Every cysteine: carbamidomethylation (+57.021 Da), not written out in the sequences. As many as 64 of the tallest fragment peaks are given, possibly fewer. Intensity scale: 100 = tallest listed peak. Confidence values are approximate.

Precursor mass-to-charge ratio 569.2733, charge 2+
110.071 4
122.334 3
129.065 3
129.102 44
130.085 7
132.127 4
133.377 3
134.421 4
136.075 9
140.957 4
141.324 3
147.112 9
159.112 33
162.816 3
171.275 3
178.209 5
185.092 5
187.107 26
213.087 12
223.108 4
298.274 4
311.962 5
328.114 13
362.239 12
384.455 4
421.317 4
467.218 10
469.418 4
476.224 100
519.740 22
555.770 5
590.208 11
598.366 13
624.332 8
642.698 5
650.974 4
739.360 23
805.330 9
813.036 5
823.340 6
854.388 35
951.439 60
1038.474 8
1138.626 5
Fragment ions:
- 147.11: y1+
- 362.24: y3+
- 624.33: y5+
- 739.36: y6+
- 854.39: y7+
- 951.44: y8+
- 476.22: y8++
- 1038.47: y9+
- 519.74: y9++
- 187.11: b2+
- 129.10: y1-H2O+
- 130.09: y1-NH3+
- 467.22: y8-H2O++
- 159.11: a2+
- 185.09: internal SP
- 213.09: internal PD
- 328.11: internal PDD
- 590.21: internal PDDFD
Candidate: VSPDDFDSKK (prob. 0.99)
PTMs: none
Chemical formula: C49H76N12O19
Theoretical neutral mass: 1136.5350 Da
Share of listed intensity explained: 78%
Cleavages seen: 7 of 9
Organism: Flavobacterium johnsoniae
Residues the ladder does not order: F6-D7, S8-K9

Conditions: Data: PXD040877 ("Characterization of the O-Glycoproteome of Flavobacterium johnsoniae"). Organism(s): Flavobacterium johnsoniae UW101. Sample details: strain: UW101; extract: SDS-PAGE gel bands, trypsin digest. Proteins were digested with trypsin. Analysis was carried out on Orbitrap Fusion Lumos.